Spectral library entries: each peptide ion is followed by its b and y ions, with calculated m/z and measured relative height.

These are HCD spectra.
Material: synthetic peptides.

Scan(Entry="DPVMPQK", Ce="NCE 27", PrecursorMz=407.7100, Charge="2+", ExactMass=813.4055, MZ=[147.11, 213.09, 252.14, 275.17, 301.67, 312.16, 350.20, 372.22, 443.20, 503.26, 540.25, 602.33, 668.31, 699.39], i=[0.09, 0.26, 0.01, 0.05, 0.01, 0.32, 0.70, 1.00, 0.09, 0.63, 0.01, 0.47, 0.01, 0.05], label=["y1", "b2", "y4++", "y2", "y5++", "b3", "y6++", "y3", "b4", "y4", "b5", "y5", "b6", "y6"])

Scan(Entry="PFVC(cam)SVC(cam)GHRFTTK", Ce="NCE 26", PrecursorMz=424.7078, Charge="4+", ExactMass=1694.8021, MZ=[147.11, 245.13, 248.16, 336.17, 344.20, 395.22, 423.73, 503.75, 553.28, 591.26, 596.80, 676.81, 726.35], i=[0.18, 0.14, 0.03, 0.12, 0.09, 0.07, 0.26, 1.00, 0.18, 0.16, 0.14, 0.16, 0.03], label=["y1", "b2", "y2", "y8+++", "b3", "y6++", "y7++", "y8++", "y9++", "b5", "y10++", "y11++", "y12++"])

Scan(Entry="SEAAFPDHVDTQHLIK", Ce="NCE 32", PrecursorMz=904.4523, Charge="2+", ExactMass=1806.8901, MZ=[147.11, 217.08, 260.20, 288.12, 359.16, 373.28, 506.22, 510.34, 545.80, 651.84, 718.30, 718.32, 725.38, 739.45, 774.86, 796.41, 831.40, 854.47, 953.54, 1069.46, 1090.60, 1170.51, 1205.63, 1298.56, 1302.68, 1435.62, 1449.75, 1548.71], i=[0.13, 0.33, 0.21, 1.00, 0.83, 0.14, 0.15, 0.15, 0.24, 0.67, 0.65, 0.65, 0.36, 0.19, 0.33, 0.15, 0.22, 0.23, 0.16, 0.05, 0.21, 0.06, 0.09, 0.23, 0.95, 0.06, 0.11, 0.05], label=["y1", "b2", "y2", "b3", "b4", "y3", "b5", "y4", "y9++", "y11++", "b7", "b13++", "y12++", "y6", "b14++", "y14++", "b15++", "y7", "y8", "b10", "y9", "b11", "y10", "b12", "y11", "b13", "y12", "b14"])

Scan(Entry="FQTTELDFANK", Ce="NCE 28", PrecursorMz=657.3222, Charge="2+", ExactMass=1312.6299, MZ=[147.11, 261.16, 276.13, 332.19, 377.18, 479.26, 594.29, 707.37, 836.41, 937.46, 1038.51], i=[0.26, 0.13, 0.80, 0.09, 0.10, 0.18, 0.25, 0.25, 0.16, 0.35, 1.00], label=["y1", "y2", "b2", "y3", "b3", "y4", "y5", "y6", "y7", "y8", "y9"])

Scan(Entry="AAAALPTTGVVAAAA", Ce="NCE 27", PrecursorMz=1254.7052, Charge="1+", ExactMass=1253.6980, MZ=[214.12, 285.16, 398.24, 495.29, 596.34, 659.37, 697.39, 754.41, 853.48, 857.47, 952.55, 970.56, 1023.58, 1094.62, 1165.66], i=[0.11, 0.48, 0.72, 0.10, 0.13, 0.06, 0.99, 0.30, 0.80, 1.00, 0.69, 0.14, 0.51, 0.38, 0.17], label=["b3", "b4", "b5", "b6", "b7", "y8", "b8", "b9", "b10", "y10", "b11", "y11", "b12", "b13", "b14"])

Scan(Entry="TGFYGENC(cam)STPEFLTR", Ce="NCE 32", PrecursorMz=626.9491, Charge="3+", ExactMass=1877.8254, MZ=[159.08, 175.12, 276.17, 306.14, 333.18, 381.71, 389.25, 469.21, 526.23, 536.32, 655.27, 665.36, 762.41, 769.32, 787.35, 863.46, 929.35, 950.49, 1110.52, 1224.57], i=[0.15, 0.13, 0.03, 0.29, 0.16, 0.44, 0.10, 0.09, 0.04, 0.34, 0.09, 0.16, 1.00, 0.07, 0.02, 0.11, 0.02, 0.10, 0.02, 0.01], label=["b2", "y1", "y2", "b3", "y5++", "y6++", "y3", "b4", "b5", "y4", "b6", "y5", "y6", "b7", "y13++", "y7", "b8", "y8", "y9", "y10"])

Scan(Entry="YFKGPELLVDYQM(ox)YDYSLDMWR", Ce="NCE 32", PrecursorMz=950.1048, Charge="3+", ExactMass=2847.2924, MZ=[175.12, 492.24, 607.27, 663.34, 807.38, 835.43, 948.52, 970.45, 1085.47, 1162.61, 1248.54, 1395.57], i=[0.87, 0.29, 0.41, 0.28, 0.67, 0.81, 0.65, 1.00, 0.74, 0.62, 0.96, 0.39], label=["y1", "y3", "y4", "b11++", "y6", "b7", "b8", "y7", "y8", "b10", "y9", "y10"])

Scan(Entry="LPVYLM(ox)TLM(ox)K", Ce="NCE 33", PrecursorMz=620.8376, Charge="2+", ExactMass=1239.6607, MZ=[147.11, 211.14, 294.15, 310.21, 384.70, 407.23, 466.24, 473.28, 508.28, 515.77, 564.30, 586.36, 655.32, 733.40, 768.40, 834.44, 931.46, 947.53, 1030.53, 1127.58], i=[0.11, 0.67, 0.27, 0.18, 0.02, 0.09, 0.04, 0.18, 0.17, 0.02, 0.60, 0.03, 0.23, 0.04, 0.41, 0.08, 1.00, 0.02, 0.38, 0.11], label=["y1", "b2", "y2", "b3", "y6++", "y3", "y7++", "b4", "y4", "y8++", "y9++", "b5", "y5", "b6", "y6", "b7", "y7", "b8", "y8", "y9"])

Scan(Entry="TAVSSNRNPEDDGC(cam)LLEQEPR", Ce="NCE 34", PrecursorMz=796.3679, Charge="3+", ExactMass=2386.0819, MZ=[173.09, 175.12, 272.17, 529.27, 658.32, 771.40, 830.41, 884.48, 1058.47, 1058.47, 1101.54, 1108.01, 1216.56, 1331.59, 1557.68], i=[1.00, 0.39, 0.96, 0.31, 0.68, 0.65, 0.23, 0.30, 0.71, 0.71, 0.35, 0.45, 0.24, 0.27, 0.18], label=["b2", "y1", "y2", "y4", "y5", "y6", "b8", "y7", "b19++", "y18++", "y9", "y19++", "y10", "y11", "y13"])

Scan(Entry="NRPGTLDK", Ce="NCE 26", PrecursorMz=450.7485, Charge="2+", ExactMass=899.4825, MZ=[147.11, 262.14, 271.15, 375.22, 377.70, 393.73, 425.23, 476.27, 526.27, 533.29, 630.35, 639.36, 754.38], i=[0.48, 0.39, 0.31, 0.06, 0.03, 0.03, 0.03, 0.01, 0.20, 0.01, 0.36, 0.46, 1.00], label=["y1", "y2", "b2", "y3", "b7++", "y7++", "b4", "y4", "b5", "y5", "y6", "b6", "b7"])

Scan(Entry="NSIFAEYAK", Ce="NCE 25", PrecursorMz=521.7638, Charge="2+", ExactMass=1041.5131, MZ=[147.11, 202.08, 218.15, 315.17, 364.68, 381.21, 421.23, 462.23, 464.74, 510.26, 533.27, 581.29, 662.31, 728.36, 825.38, 841.45, 928.48], i=[0.02, 0.33, 0.03, 0.29, 0.04, 0.05, 0.05, 0.02, 0.01, 0.06, 0.01, 0.24, 0.01, 1.00, 0.01, 0.35, 0.05], label=["y1", "b2", "y2", "b3", "y6++", "y3", "y7++", "b4", "y8++", "y4", "b5", "y5", "b6", "y6", "b7", "y7", "y8"])